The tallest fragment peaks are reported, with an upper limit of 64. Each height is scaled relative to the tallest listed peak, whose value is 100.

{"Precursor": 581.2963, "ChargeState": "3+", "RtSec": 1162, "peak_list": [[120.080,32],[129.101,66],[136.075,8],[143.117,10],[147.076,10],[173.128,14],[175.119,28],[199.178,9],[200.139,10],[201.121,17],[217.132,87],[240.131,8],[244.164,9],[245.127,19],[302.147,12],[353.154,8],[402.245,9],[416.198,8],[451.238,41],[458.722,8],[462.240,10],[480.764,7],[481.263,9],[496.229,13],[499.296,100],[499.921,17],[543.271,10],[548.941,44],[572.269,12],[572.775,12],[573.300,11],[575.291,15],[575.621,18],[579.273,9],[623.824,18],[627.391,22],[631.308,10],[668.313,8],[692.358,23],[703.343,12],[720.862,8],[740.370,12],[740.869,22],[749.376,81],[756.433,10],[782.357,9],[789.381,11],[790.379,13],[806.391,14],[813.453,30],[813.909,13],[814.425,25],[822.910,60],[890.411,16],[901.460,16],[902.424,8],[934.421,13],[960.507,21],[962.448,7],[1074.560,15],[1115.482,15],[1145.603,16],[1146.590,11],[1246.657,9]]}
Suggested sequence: PFGGHTANFGEKPVQR - 99%
Mods: none
Molecular formula: C78H116N24O22
Calculated mass: 1740.8696 Da
Cleavages seen: 14 of 15
Labelled peaks: 120.080 imm(F); 175.119 y1; 217.132 a2; 245.127 b2; 302.147 b3; 353.154 int GGHT; 402.245 y3; 480.764 y8 2+; 481.263 y8 2+ 13C; 496.229 b5; 499.296 y4; 499.921 y14 3+; 548.941 y15 3+; 573.300 y10 2+; 575.291 precursor-H2O 3+; 575.621 precursor-NH3 3+; 579.273 b6-H2O; 623.824 y11 2+; 627.391 y5; 668.313 b7; 692.358 y12 2+; 720.862 y13 2+; 740.370 y14-H2O 2+; 740.869 y14-NH3 2+; 749.376 y14 2+; 756.433 y6; 782.357 b8; 813.453 y7; 813.909 y15-H2O 2+; 822.910 y15 2+; 960.507 y8; 1074.560 y9; 1115.482 b11; 1145.603 y10; 1246.657 y11

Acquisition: Protein cleavage by trypsin. Run on Orbitrap Exploris 480, fragmented with HCD.